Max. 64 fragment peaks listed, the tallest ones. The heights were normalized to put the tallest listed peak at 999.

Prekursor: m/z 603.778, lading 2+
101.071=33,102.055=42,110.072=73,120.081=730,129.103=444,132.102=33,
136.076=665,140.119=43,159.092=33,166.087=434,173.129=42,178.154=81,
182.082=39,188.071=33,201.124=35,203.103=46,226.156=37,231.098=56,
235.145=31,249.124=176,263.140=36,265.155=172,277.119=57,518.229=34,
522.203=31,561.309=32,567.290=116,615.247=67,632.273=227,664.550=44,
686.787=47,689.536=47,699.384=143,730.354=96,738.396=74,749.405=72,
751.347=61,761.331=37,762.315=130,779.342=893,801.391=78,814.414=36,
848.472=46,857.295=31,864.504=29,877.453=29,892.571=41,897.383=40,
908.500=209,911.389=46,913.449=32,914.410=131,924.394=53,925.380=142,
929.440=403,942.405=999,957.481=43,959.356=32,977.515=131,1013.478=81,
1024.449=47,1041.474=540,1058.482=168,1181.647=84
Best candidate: KEMENFYVF
Certainty: almost certain, 99%
Lower-ranked matches: none found
Mods: none; From protein: Amphoterin-induced protein 2 (AMIGO2, Q86SJ2); Protein positions: 335-343; Taxon: Homo sapiens; Order not shown by the fragments: K1-E4
Annotated peaks:
m/z 102.055: immonium E
m/z 120.081: immonium F
m/z 136.076: immonium Y
m/z 166.087: y1
m/z 235.145: YV-28 internal
m/z 263.140: YV internal
m/z 265.155: y2
m/z 518.229: b4
m/z 522.203: MENF internal
m/z 615.247: b5-17
m/z 632.273: b5
m/z 751.347: a6
m/z 761.331: b6-18
m/z 762.315: b6-17
m/z 779.342: b6
m/z 914.410: a7
m/z 924.394: b7-18
m/z 925.380: b7-17
m/z 942.405: b7
m/z 1013.478: a8
m/z 1024.449: b8-17
m/z 1041.474: b8

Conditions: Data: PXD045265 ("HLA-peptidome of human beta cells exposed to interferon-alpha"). The sample analysed here came from Homo sapiens. Sample details: strain: ECN90 beta-cell line; material: pancreatic beta cells; treatment: interferon-alpha; fraction: even HPLC fractions pool. No digest: the peptides were measured without adding a protease. Instrument = Q Exactive HF.